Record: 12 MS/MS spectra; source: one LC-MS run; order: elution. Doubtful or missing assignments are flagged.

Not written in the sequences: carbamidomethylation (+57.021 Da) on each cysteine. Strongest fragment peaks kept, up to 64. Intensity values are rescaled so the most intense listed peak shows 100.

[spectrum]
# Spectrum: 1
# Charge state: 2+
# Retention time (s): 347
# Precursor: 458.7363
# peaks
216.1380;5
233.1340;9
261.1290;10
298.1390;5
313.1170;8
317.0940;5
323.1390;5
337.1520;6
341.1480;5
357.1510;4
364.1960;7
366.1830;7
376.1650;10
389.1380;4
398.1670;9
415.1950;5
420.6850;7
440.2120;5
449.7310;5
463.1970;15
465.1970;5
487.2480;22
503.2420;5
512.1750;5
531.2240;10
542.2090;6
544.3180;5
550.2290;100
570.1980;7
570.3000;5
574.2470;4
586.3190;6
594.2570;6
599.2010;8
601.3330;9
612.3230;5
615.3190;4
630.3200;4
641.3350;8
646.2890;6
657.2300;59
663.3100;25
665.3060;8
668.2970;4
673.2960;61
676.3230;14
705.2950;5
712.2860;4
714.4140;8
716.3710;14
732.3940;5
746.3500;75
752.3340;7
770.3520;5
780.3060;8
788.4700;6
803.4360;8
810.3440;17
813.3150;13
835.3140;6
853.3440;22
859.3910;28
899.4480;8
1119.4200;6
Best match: no peptide assigned

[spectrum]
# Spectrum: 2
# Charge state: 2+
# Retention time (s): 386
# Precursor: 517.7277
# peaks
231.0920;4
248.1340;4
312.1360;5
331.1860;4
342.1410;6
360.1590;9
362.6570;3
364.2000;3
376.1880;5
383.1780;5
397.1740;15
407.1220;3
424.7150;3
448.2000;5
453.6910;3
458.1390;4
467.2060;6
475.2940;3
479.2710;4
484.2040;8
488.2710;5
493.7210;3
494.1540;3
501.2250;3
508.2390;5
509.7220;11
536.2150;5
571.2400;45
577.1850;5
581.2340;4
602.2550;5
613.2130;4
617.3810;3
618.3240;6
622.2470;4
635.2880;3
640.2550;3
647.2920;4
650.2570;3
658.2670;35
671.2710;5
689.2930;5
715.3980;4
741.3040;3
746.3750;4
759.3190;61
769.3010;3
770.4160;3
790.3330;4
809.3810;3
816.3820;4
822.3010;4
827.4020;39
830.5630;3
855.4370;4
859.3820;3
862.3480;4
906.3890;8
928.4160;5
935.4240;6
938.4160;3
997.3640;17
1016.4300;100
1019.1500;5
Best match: no peptide assigned

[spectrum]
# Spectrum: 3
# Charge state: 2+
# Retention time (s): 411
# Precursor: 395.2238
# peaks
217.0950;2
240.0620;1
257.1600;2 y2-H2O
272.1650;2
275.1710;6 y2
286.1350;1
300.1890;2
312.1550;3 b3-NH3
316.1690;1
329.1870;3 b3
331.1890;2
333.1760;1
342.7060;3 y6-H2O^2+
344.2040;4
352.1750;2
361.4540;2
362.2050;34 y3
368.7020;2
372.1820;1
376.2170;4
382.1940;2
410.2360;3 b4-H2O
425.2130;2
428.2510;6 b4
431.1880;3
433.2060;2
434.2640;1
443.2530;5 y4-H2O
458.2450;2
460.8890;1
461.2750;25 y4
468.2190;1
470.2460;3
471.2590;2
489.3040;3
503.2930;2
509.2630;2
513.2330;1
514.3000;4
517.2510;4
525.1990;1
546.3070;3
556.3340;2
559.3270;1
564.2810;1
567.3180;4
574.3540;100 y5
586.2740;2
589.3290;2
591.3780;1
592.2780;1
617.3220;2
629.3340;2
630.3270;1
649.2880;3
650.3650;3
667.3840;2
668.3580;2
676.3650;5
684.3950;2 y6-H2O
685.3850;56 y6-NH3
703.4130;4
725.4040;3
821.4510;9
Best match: SQLVSQK (highly likely, 90%)
Molecular formula: C33H60N10O12 | Mass error: -7.8 ppm | Intensity explained: 68% | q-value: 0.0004 | Protein match: Unconventional myosin-Va (Myo5a, Q99104)

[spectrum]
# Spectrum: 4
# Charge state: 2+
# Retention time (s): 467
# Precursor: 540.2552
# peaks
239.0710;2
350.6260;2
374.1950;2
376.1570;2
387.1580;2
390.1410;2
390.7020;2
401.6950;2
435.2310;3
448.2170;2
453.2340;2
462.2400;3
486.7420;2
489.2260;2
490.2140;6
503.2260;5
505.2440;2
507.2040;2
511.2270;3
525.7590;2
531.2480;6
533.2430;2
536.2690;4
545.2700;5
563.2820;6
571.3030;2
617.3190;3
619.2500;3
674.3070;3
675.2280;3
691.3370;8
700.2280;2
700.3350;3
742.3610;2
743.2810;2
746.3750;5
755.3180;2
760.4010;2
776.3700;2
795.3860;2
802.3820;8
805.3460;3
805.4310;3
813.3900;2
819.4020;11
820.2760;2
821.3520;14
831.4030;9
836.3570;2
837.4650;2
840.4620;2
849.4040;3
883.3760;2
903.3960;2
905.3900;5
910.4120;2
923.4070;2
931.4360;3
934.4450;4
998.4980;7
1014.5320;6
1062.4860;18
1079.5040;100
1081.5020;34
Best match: none found

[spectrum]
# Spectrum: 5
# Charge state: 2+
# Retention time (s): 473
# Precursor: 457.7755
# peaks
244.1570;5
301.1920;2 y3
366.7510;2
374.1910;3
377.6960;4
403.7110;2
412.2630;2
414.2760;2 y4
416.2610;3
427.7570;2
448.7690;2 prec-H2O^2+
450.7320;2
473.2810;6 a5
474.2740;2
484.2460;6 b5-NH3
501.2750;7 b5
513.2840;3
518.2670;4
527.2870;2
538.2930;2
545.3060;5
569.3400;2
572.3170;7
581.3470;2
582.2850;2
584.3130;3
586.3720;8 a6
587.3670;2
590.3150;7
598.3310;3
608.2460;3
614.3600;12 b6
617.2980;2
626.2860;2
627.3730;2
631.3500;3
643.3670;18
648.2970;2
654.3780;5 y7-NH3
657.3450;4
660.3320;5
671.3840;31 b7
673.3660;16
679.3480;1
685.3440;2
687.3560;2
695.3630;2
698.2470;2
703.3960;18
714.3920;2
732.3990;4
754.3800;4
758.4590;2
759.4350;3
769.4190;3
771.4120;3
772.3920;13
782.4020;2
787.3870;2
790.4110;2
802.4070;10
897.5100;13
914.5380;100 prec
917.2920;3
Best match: RSASVLGPK (highly likely, 85%); or other (less likely, 15%)
Molecular formula: C39H71N13O12 | Mass error: +2.1 ppm | Intensity explained: 46% | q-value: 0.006 | Protein match: Voltage-dependent P/Q-type calcium channel subunit alpha-1A (Cacna1a, P97445)

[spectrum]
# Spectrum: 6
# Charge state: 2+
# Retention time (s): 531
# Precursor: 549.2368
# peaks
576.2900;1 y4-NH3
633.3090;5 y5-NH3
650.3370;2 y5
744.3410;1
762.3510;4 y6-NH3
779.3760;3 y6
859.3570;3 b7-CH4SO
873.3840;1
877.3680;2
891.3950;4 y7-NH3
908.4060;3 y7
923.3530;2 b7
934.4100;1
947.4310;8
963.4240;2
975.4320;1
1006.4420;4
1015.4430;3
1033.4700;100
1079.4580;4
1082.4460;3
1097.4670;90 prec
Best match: (+42.01)-M(+15.99)EEGFRDR (highly likely, 90%)
Molecular formula: C44H68N14O17S | Mass error: -1.6 ppm | Intensity explained: 48% | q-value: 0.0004 | Protein match: Synaptic vesicle glycoprotein 2A (Sv2a, Q9JIS5)

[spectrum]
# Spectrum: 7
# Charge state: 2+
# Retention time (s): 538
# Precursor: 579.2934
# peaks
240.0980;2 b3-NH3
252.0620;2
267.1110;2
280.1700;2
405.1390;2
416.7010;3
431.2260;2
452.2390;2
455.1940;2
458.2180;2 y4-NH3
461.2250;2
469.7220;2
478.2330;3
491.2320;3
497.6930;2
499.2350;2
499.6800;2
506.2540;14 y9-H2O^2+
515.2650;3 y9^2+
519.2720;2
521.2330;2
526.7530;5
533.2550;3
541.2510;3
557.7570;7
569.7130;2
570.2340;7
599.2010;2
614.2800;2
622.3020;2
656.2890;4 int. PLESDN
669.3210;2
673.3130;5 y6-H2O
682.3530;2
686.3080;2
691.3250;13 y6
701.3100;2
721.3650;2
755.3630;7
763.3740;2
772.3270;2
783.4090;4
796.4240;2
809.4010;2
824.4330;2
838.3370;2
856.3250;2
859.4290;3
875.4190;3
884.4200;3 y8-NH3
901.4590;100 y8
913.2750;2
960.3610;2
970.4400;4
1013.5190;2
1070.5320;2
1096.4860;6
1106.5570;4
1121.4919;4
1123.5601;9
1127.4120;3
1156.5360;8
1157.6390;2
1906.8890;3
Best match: AGQPLESDNVK (about even, 60%); or other (about even, 40%)

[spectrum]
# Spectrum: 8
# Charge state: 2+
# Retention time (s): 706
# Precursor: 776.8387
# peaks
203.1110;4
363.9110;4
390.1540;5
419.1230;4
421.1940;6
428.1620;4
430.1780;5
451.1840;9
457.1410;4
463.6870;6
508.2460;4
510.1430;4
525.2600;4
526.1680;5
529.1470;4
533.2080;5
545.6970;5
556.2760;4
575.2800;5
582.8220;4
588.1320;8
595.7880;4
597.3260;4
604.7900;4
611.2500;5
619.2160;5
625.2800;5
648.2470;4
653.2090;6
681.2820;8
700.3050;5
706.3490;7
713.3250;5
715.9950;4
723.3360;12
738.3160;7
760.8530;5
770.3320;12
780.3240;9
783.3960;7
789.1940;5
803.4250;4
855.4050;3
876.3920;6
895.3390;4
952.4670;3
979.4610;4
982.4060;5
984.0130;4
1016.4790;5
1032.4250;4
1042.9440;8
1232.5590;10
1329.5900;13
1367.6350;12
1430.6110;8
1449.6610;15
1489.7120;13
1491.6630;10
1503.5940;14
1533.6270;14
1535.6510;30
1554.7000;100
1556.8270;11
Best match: unassigned

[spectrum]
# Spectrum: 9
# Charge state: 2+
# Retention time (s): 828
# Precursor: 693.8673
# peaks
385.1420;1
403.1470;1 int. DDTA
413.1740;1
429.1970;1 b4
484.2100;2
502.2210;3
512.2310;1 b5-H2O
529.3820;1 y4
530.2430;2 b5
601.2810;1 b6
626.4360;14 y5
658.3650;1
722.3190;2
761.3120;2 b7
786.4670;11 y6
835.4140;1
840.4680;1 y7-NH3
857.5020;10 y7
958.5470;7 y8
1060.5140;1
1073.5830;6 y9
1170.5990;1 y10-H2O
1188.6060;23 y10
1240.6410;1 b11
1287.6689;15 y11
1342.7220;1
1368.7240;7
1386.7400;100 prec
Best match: VVDDTACPLLRK (highly likely, 90%)
Molecular formula: C59H103N17O19S | Mass error: -9.8 ppm | Intensity explained: 91% | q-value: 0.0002 | Protein match: Choline transporter-like protein 2 (Slc44a2, Q8BY89)

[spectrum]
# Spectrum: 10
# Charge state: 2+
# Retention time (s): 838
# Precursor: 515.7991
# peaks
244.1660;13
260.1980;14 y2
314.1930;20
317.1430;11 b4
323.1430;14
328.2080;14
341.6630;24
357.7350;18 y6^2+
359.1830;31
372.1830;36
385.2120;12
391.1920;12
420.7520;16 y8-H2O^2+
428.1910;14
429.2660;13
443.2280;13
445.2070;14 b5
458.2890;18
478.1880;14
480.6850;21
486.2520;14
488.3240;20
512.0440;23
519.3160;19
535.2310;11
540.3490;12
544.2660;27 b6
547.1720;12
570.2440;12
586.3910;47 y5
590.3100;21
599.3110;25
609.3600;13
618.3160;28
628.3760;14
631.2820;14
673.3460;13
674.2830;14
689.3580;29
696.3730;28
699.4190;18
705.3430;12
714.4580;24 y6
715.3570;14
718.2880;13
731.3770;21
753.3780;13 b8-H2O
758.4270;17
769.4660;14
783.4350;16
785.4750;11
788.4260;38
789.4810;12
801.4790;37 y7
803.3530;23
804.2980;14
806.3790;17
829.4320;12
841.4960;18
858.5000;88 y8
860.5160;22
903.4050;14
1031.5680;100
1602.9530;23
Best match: TAGSQVINLK (almost certain, 99%)
Molecular formula: C44H79N13O15 | Mass error: +1.7 ppm | Intensity explained: 23% | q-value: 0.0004

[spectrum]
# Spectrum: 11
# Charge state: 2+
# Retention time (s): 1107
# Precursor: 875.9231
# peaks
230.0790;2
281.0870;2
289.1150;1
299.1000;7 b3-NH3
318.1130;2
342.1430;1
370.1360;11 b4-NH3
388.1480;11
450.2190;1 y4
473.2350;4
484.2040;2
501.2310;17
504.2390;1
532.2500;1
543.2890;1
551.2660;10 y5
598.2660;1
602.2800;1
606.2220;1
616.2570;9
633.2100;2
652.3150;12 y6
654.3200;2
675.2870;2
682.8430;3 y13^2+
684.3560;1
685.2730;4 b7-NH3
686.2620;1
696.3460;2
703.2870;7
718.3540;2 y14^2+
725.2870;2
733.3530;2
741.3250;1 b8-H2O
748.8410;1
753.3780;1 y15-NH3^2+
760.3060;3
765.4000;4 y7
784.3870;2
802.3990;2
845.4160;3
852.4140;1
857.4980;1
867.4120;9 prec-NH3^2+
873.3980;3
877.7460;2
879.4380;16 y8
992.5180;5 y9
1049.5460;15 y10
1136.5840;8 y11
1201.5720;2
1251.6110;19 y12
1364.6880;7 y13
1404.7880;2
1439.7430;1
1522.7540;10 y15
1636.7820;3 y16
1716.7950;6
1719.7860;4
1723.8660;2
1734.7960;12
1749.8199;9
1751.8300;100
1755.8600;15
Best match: NNSAIDSGINLTTDTSK (almost certain, 99%)
Molecular formula: C70H119N21O31 | Mass error: -3.7 ppm | Intensity explained: 37% | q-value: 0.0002 | Protein match: Plasma membrane calcium-transporting ATPase 2 (Atp2b2, Q9R0K7)

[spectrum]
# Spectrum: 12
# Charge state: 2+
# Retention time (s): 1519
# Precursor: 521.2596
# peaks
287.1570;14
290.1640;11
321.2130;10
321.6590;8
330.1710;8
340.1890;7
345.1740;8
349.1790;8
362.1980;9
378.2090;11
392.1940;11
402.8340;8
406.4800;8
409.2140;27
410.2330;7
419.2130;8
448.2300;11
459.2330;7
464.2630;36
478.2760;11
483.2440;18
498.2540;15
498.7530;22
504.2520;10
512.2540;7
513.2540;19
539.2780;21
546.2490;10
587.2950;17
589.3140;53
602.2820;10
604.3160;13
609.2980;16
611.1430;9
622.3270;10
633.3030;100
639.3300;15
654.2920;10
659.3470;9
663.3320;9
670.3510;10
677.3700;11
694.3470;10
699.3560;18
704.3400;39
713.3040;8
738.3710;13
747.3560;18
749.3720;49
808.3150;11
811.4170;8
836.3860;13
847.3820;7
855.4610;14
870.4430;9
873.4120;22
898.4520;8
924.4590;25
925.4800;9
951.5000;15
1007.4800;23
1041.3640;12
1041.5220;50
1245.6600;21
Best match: no confident match

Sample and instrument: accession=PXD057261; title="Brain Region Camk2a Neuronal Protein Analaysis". The biological material was derived from Mus musculus. Camk2a+ excitatory neurons in mice were labelled in vivo with a cell-type-specific BONCAT tool (mutant PheRS expressed under Camk2a-Cre), brain regions were dissected, and labelled nascent proteins were enriched and analysed by LC-MS. These runs compare cortex from a BONCAT transgenic mouse with a wild-type background control to identify labelled neuronal proteins. The protease used was trypsin. Source instrument: timsTOF Pro.